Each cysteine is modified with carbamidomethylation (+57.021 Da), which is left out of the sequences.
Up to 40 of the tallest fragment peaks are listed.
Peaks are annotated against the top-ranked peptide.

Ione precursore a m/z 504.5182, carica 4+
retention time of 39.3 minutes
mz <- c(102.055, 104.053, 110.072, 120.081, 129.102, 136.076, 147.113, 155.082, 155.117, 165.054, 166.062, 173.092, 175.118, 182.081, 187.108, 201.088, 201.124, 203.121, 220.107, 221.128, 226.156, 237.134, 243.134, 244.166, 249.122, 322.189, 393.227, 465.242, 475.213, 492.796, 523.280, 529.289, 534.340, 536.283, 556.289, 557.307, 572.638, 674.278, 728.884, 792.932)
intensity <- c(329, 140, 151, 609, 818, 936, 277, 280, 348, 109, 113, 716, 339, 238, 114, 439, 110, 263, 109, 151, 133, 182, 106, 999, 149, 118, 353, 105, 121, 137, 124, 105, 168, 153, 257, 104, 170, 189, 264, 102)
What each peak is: y1 147.11; y2 244.17; y3^2 187.11; y8^2 492.80; y12^2 728.88; y13^2 792.93; y14^3 572.64; b2 201.09; y1-18 129.10; y2-18 226.16; a2 173.09; imm. E 102.06; imm. M 104.05
Possible identities:
1. AEVMKDVEELRTQLEPK, 0.99
Formula: C86H147N23O30S; Precursor mass error: +1.6 ppm; Explained intensity: 44%; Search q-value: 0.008; Observed mass: 2014.044 Da

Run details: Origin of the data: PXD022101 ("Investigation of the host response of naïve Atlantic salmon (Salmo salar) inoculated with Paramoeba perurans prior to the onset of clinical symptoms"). The material is from Salmo salar. Experimental condition: material: blood serum. Enzymatic digestion was performed using trypsin. MS/MS on Q Exactive, fragmentation by HCD.